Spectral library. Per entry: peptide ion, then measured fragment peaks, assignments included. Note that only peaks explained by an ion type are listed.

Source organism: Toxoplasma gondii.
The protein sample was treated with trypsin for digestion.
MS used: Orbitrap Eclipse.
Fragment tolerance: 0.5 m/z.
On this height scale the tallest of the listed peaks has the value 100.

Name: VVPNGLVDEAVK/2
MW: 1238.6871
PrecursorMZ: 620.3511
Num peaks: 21
129.11 5 y(1)-18
147.15 8 y(1)
171.17 28 a(2)
199.16 12 b(2)
246.18 4 y(2)
446.30 6 y(4)
521.50 100 y(10)(2+)
561.26 11 y(5)
562.24 4 y(5) 13C
570.97 4 y(11)(2+)
660.45 17 y(6)
773.55 8 y(7)
830.56 21 y(8)
831.60 9 y(8) 13C
927.58 4 y(9)-17
944.63 18 y(9)
945.61 9 y(9) 13C
1024.59 5 y(10)-17
1025.64 3 y(10)-17 13C
1041.66 32 y(10)
1042.68 18 y(10) 13C
P(correct): 99%

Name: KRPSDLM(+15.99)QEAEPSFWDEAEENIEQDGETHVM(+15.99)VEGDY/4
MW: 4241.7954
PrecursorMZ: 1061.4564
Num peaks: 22
136.04 70 immonium Y
182.07 100 y(1)
297.20 39 y(2)
483.30 25 y(4)
551.75 28 b(9)(2+)
582.33 24 y(5)
651.54 95 b(11)(2+)
826.63 30 b(7)-18
967.82 55 b(16)(2+)
1032.31 67 b(17)(2+)
1067.84 59 b(18)(2+)
1101.52 27 b(9)
1132.37 75 b(19)(2+)
1172.83 36 b(10)
1196.50 30 b(20)(2+)
1244.93 32 b(21)-18(2+)
1253.61 50 b(21)(2+)
1301.78 78 b(11)
1302.84 56 b(11) 13C
1349.65 32 y(12)-18
1367.55 30 y(12)
1374.94 28 b(23)(2+)
P(correct): 99%

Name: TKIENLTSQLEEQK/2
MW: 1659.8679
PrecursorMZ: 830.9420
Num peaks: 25
129.08 100 y(1)-18
147.19 19 y(1)
230.13 63 b(2)
275.20 15 y(2)
325.23 14 b(3)-18
343.29 38 b(3)
386.24 15 y(3)-18
472.30 21 b(4)
533.38 20 y(4)
569.35 23 b(5)-17
646.41 24 y(5)
671.42 14 a(6)
699.48 21 b(6)
774.43 15 y(6)
861.47 22 y(7)
962.65 67 y(8)
963.65 26 y(8) 13C
1075.74 22 y(9)
1076.80 15 y(9) 13C
1189.64 23 y(10)
1190.68 15 y(10) 13C
1318.78 43 y(11)
1319.83 17 y(11) 13C
1431.82 33 y(12)
1432.92 15 y(12) 13C
P(correct): 99%

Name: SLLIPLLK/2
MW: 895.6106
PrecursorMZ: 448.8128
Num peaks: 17
86.09 35 immonium L/I
129.04 6 y(1)-18
147.12 7 y(1)
173.17 100 a(2)
183.15 6 b(2)-18
201.11 30 b(2)
242.22 3 y(2)-18
260.23 13 y(2)
314.25 7 b(3)
373.34 4 y(3)
409.31 3 b(4)-18
470.38 77 y(4)
471.38 17 y(4) 13C
583.45 18 y(5)
584.47 6 y(5) 13C
696.60 28 y(6)
697.57 9 y(6) 13C
P(correct): 99%

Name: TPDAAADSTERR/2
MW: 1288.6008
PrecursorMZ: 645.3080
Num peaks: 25
175.21 22 y(1)
199.11 5 b(2)
331.30 18 y(2)
385.23 5 b(4)
428.24 3 a(5)
438.21 4 b(5)-18
453.41 5 y(8)(2+)
456.21 8 b(5)
488.91 100 y(9)(2+)
546.40 42 y(10)(2+)
585.88 22 y(11)-18(2+)
594.99 29 y(11)(2+)
630.41 5 y(5)-18
631.44 6 y(5)-17
636.62 72 parent-18(2+)
642.33 20 b(7)
643.29 5 b(7) 13C
648.37 30 y(5)
649.38 8 y(5) 13C
746.37 4 y(6)-17
817.48 10 y(7)-17
834.50 4 y(7)
905.51 5 y(8)
1074.58 5 y(10)-17
1115.56 7 b(11)
P(correct): 99%

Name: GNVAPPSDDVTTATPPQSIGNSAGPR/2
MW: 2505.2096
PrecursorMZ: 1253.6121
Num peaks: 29
172.12 11 b(2)
243.13 3 a(3)
271.22 16 b(3)
329.25 2 y(3)
342.19 4 b(4)
439.29 2 b(5)
487.36 2 y(5)
583.36 4 y(6)-18
658.45 10 y(7)
659.36 3 y(7) 13C
771.52 3 y(8)
858.54 5 y(9)
1083.43 100 y(22)(2+)
1163.69 5 y(12)-17
1164.74 2 y(12)-17 13C
1180.77 82 y(12)
1181.75 49 y(12) 13C
1281.79 20 y(13)
1282.80 12 y(13) 13C
1352.81 7 y(14)
1353.85 6 y(14) 13C
1453.93 9 y(15)
1454.95 5 y(15) 13C
1554.96 9 y(16)
1555.93 8 y(16) 13C
1654.01 3 y(17)
1654.99 3 y(17) 13C
1769.07 3 y(18)
1770.08 2 y(18) 13C
P(correct): 99%